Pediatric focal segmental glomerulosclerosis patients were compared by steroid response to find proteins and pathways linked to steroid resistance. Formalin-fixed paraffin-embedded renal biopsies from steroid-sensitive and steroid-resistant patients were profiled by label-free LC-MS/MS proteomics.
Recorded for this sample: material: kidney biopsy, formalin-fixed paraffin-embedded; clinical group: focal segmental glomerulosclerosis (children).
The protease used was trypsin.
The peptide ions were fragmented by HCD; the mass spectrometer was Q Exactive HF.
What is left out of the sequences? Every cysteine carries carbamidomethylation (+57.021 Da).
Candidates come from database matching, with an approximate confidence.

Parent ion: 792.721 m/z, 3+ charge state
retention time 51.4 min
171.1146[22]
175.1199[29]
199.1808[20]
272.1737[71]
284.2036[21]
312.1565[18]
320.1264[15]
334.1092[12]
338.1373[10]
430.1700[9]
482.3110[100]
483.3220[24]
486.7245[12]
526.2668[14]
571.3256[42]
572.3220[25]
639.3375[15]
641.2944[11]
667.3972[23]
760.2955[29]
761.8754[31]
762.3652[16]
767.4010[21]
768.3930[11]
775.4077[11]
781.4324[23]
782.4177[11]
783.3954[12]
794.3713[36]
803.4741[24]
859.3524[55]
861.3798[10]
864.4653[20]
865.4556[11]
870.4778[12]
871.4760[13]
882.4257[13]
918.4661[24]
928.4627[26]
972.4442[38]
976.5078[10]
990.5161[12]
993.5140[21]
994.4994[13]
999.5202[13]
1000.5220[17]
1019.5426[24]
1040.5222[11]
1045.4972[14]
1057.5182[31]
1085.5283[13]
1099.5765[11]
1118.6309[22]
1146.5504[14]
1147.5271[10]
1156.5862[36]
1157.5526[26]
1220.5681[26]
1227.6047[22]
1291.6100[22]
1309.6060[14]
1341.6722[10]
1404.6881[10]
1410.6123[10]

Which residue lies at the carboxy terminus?
Arginine, written R.

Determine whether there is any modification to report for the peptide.
Yes. Reportable: oxidation on M2 and oxidation on M14.

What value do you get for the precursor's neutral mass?
Using (m/z − 1.00728) × 3, the mass is 2375.141 Da.

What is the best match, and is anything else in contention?
- AM(+15.99)DPEAEVLLAYEM(+15.99)NGQPLPR | 0.99

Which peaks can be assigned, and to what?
[(175.12, "y1"), (272.17, "y2"), (334.11, "b3"), (482.31, "y4"), (639.34, "internal PEAEVL"), (667.40, "y6"), (760.30, "b7"), (781.43, "y7"), (859.35, "b8"), (928.46, "y8"), (972.44, "b9"), (993.51, "y9-CH4SO"), (1057.52, "y9"), (1085.53, "b10"), (1156.59, "y10-CH4SO"), (1220.57, "y10"), (1291.61, "y11"), (1404.69, "y12")]

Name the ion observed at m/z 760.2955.
m/z 760.2955 is assigned as b7, that is, the first 7 residues (AMDPEAE), charge 1+.

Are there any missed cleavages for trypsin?
No site was missed.

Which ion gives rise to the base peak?
The peak at m/z 482.3110 is assigned to y4, which represents the last 4 residues (PLPR), charge 1+.

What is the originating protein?
Sulfite oxidase, mitochondrial (SUOX, P51687), residues 339 to 359.